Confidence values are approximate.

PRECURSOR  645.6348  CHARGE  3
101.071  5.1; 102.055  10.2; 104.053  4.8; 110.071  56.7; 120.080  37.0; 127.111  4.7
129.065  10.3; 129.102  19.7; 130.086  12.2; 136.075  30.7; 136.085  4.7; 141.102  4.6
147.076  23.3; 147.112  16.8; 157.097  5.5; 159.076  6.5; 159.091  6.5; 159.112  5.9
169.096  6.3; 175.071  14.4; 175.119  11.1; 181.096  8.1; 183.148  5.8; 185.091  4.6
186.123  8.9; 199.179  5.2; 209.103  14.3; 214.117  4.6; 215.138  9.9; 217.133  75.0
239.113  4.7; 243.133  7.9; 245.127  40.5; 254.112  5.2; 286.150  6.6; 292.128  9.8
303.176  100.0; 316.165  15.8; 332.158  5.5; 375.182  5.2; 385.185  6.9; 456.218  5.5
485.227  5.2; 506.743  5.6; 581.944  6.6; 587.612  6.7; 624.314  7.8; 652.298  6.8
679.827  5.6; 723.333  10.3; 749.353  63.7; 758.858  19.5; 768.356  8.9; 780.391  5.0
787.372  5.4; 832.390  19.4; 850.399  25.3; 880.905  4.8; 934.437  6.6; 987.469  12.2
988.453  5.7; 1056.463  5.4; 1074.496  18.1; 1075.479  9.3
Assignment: SSPFASANVSHTPSFDQR
Certainty: secure, 99%
PTMs: none | Error: -4.8 ppm | Backbone bonds with an ion: 12 of 17 | Order not shown by the fragments: A7-V9, S14-D16
Interpreted peaks: 101.071: immonium Q, 110.071: immonium H, 120.080: immonium F, 147.076: a2, 157.097: int SP-CO, 159.076: int AS, 175.071: b2, 175.119: y1, 185.091: int SP, 186.123: int NV-CO, 214.117: int NV, 217.133: int PF-CO, 239.113: int HT, 245.127: int PF, 254.112: b3-H2O, 286.150: y2-NH3, 303.176: y2, 316.165: int PFA, 332.158: int SPF, 375.182: y6++, 485.227: y8-H2O++, 587.612: y16+++, 652.298: y5, 679.827: y12++, 723.333: y13++, 749.353: y6, 758.858: y14++, 832.390: y15++, 850.399: y7, 880.905: b17++, 987.469: y8, 1074.496: y9

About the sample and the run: enzyme=trypsin. Acquisition details: instrument Q Exactive, fragmentation HCD.